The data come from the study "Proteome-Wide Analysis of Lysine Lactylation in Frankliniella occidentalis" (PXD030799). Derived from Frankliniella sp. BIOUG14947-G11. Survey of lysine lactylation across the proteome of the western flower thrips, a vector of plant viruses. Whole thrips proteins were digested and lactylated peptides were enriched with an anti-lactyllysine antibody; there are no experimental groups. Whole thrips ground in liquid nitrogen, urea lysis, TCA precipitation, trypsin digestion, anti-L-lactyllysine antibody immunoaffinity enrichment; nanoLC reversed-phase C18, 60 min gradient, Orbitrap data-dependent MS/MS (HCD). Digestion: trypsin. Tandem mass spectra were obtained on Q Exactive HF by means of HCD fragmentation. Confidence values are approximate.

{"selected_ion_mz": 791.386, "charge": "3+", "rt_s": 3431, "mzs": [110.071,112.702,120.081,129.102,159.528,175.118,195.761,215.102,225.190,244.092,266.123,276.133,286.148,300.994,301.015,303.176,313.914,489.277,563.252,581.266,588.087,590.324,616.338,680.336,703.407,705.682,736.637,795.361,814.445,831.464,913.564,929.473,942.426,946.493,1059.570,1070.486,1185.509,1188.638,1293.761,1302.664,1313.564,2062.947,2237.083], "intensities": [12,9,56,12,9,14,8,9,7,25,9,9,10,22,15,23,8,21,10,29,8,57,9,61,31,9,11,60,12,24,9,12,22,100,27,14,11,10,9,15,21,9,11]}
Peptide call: HQESVVDFQDQIDQLTK[Carboxymethyl]QR - 75%
Observed mass: 2371.136 Da
Fragment ions: 175.12 -> y1, 303.18 -> y2, 489.28 -> y3, 590.32 -> y4, 703.41 -> y5, 831.46 -> y6, 946.49 -> y7, 1059.57 -> y8, 1302.66 -> y10, 266.12 -> b2, 581.27 -> b5, 680.34 -> b6, 795.36 -> b7, 942.43 -> b8, 1070.49 -> b9, 1185.51 -> b10, 1313.56 -> b11, 286.15 -> y2-NH3, 814.45 -> y6-NH3, 929.47 -> y7-NH3, 563.25 -> b5-H2O, 215.10 -> internal VD, 244.09 -> internal QD, 276.13 -> internal FQ, 110.07 -> imm. H, 120.08 -> imm. F